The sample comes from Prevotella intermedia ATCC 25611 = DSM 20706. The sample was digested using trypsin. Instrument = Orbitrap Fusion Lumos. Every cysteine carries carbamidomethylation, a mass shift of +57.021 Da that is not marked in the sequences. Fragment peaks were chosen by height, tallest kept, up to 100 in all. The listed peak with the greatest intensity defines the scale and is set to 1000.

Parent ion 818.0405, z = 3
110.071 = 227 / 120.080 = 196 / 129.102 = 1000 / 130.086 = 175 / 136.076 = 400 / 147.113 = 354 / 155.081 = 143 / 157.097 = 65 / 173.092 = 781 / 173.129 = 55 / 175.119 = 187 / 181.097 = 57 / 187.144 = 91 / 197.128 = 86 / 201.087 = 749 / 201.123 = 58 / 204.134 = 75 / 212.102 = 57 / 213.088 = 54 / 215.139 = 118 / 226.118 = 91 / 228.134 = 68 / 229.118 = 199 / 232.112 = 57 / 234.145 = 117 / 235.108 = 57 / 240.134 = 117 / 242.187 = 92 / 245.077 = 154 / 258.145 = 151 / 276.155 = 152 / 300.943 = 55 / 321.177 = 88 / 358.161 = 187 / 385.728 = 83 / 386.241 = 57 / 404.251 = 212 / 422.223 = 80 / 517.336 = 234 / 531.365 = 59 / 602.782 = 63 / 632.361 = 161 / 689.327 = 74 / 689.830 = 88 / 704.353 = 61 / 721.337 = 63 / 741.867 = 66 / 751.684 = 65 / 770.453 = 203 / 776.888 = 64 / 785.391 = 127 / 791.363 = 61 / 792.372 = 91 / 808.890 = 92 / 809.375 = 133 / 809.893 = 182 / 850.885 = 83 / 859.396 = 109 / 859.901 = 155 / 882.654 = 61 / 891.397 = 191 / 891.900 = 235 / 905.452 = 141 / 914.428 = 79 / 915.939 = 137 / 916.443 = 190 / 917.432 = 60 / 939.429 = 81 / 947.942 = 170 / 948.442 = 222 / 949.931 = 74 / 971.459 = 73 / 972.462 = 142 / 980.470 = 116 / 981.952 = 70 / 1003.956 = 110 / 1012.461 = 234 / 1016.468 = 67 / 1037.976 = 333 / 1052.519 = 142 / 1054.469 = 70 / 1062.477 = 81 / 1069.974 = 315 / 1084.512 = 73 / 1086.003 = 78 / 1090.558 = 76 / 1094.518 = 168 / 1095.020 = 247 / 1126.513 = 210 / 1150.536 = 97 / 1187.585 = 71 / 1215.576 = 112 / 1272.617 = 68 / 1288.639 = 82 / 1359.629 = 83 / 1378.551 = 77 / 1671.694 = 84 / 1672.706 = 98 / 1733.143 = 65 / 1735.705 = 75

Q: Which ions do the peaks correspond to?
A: 147.11 -> y1 +K, 276.16 -> y2 +E, 404.25 -> y3 +K, 517.34 -> y4 +L, 632.36 -> y5 +D, 689.33 -> y11 2+, 891.40 -> y14 2+ +M(ox)QE, 947.94 -> y15 2+ +I, 1012.46 -> y16 2+ +E, 1069.97 -> y17 2+ +D, 1126.51 -> y18 2+ +L, 201.09 -> b2 +AE, 129.10 -> y1-H2O, 130.09 -> y1-NH3, 258.15 -> y2-H2O, 386.24 -> y3-H2O, 859.40 -> y7-NH3, 1359.63 -> y11-H2O, 915.94 -> y15-CH4SO 2+, 939.43 -> y15-NH3 2+, 1003.96 -> y16-NH3 2+, 1037.98 -> y17-CH4SO 2+, 1094.52 -> y18-CH4SO 2+, 173.09 -> a2, 358.16 -> int(ELD), 689.83 -> y11 2+ isotope, 891.90 -> y14 2+ isotope, 916.44 -> y15-CH4SO 2+ isotope, 948.44 -> y15 2+ isotope, 1095.02 -> y18-CH4SO 2+ isotope

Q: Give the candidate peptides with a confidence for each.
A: AELDEIM(ox)QETRDEEDDLKEK
Assignment confidence: confident, 99%
Further peaks fit a co-eluting peptide: ETNRYQIFYTSSK/2 at m/z 818.90, with 234.15 -> y2, 321.18 -> y3, 422.22 -> y4, 905.45 -> b7, 1052.52 -> b8, 1215.58 -> b9